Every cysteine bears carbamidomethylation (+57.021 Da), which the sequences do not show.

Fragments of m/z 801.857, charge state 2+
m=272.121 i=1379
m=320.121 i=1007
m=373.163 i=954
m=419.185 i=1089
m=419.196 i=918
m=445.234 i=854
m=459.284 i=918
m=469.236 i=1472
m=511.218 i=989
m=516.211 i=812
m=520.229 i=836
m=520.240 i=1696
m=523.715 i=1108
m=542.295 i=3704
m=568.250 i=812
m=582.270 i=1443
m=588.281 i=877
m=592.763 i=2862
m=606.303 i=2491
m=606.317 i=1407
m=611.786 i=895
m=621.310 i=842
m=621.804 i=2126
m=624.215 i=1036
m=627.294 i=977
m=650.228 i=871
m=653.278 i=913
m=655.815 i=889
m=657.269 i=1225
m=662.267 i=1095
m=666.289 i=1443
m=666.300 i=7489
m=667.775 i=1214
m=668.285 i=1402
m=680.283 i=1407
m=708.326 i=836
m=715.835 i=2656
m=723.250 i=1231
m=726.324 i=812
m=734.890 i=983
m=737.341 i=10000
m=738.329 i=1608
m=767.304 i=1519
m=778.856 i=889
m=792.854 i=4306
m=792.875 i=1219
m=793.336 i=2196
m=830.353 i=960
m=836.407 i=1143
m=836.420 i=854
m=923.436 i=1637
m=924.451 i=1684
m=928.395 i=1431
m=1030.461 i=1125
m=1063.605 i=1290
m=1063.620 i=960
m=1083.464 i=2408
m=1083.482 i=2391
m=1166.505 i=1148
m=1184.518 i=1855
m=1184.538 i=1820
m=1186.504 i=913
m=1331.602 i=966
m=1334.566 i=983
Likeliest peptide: GDVFTCSVMHEALH
Estimated confidence: 0.99
Modified residues: only the fixed ones
Formula: C68H103N19O22S2
Matched intensity: 52%
Backbone bonds with an ion: 10 of 13
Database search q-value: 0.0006
Observed mass: 1601.699 Da
Peak labels:
- 272.121: b3+
- 419.196: b4+
- 469.236: y4+
- 520.240: b5+
- 588.281: y5-H2O+
- 592.763: y10++
- 606.303: y5+
- 662.267: b6-H2O+
- 666.300: y11++
- 667.775: b12++
- 680.283: b6+
- 715.835: y12++
- 737.341: y6+
- 767.304: b7+
- 792.854: precursor-H2O++
- 793.336: precursor-NH3++
- 836.407: y7+
- 923.436: y8+
- 1083.464: y9+
- 1166.505: y10-H2O+
- 1184.518: y10+
- 1331.602: y11+
- 1334.566: b12+

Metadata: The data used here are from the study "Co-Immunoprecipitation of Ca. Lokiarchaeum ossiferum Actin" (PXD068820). The origin of the sample is Candidatus Lokiarchaeum ossiferum. Experimental condition: material: formaldehyde-crosslinked cell lysate; treatment: anti-Lokiactin antibody pull-down; extract: immunoprecipitation, on-bead digest. Digestion was done with trypsin. Acquisition was done on timsTOF HT.